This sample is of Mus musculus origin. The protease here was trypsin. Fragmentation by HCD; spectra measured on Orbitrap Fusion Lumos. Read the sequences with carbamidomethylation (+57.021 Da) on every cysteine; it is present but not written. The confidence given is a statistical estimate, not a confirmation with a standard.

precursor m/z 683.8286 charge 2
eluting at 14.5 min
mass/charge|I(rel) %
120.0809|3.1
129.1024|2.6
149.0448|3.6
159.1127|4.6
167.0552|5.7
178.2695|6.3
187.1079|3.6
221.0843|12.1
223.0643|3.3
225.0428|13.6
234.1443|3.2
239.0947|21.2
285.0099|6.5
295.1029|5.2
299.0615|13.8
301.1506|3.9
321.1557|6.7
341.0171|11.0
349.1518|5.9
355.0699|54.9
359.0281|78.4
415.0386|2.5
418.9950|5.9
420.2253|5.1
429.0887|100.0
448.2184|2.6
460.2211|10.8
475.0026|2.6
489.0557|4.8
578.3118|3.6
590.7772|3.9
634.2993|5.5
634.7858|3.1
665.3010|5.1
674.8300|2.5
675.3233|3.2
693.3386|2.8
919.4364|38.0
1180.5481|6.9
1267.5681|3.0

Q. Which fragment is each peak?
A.
  578.3118 y5+
  693.3386 y6+ +D
  919.4364 y8+ +PE
  460.2211 y8++
  1180.5481 y11+ +GGF
  590.7772 y11++
  1267.5681 y12+ +S
  634.2993 y12++
  187.1079 b2+ +VS
  301.1506 b4+ +GG
  448.2184 b5+ +F
  129.1024 y1-H2O+
  159.1127 a2+
  420.2253 a5+
  349.1518 internal SGGF
  120.0809 imm(F)

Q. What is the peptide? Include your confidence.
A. VSGGFPEDSSKEK
Match confidence: confident
Could also be: -

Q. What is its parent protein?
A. Syntaxin-7 (Stx7, O70439), residues 128 to 140.

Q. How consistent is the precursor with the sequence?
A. The deviation from the calculated m/z of 683.8279 is +1.0 ppm.

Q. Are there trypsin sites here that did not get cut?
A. Cleavage was missed after K11, for a total of 1.

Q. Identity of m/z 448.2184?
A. m/z 448.2184 corresponds to b5+, i.e. the first 5 residues (VSGGF), charge 1+.